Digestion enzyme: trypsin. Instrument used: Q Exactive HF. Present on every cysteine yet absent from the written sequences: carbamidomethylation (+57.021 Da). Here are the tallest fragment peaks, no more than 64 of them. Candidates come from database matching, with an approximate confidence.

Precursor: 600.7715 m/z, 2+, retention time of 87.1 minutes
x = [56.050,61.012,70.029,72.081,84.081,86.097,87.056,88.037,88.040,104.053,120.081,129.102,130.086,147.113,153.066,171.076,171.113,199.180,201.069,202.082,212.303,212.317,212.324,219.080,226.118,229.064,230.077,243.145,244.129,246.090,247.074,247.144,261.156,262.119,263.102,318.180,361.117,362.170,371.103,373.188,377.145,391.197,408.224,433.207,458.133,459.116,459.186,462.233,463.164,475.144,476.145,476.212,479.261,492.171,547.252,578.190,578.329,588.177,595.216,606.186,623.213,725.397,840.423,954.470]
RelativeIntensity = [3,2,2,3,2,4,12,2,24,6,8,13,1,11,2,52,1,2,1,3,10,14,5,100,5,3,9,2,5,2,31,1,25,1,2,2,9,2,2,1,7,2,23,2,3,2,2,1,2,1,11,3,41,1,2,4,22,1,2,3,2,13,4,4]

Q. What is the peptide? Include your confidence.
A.
#1 DMNDFVAFNK (confident, 99%)

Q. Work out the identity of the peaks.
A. 72.08 is immonium V, 84.08 is immonium K-NH3, 87.06 is immonium N, 88.04 is a1+, 104.05 is immonium M, 120.08 is immonium F, 129.10 is y1-H2O+, 130.09 is y1-NH3+, 147.11 is y1+, 171.11 is int(VA), 202.08 is int(ND-CO), 219.08 is a2+, 229.06 is b2-H2O+, 230.08 is int(ND), 243.15 is y2-H2O+, 244.13 is y2-NH3+, 246.09 is int(MN), 247.07 is b2+, 247.14 is int(FV), 261.16 is y2+, 262.12 is int(FN), 263.10 is int(DF), 318.18 is int(FVA), 361.12 is b3+, 362.17 is int(DFV), 377.15 is int(NDF), 391.20 is y3-NH3+, 408.22 is y3+, 433.21 is int(DFVA), 458.13 is b4-H2O+, 459.12 is b4-NH3+, 462.23 is y4-NH3+, 476.15 is b4+, 476.21 is int(NDFV), 479.26 is y4+, 578.33 is y5+, 595.22 is a5+, 606.19 is b5-NH3+, 623.21 is b5+, 725.40 is y6+, 840.42 is y7+, 954.47 is y8+

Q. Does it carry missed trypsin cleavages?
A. It has none.

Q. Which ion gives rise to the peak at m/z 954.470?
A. What appears at m/z 954.470 is y8+, namely the last 8 residues (NDFVAFNK), charge 1+.

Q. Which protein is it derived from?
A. Endoribonuclease L-PSP (CNAG_04066, J9VJH1), residues 107 to 116.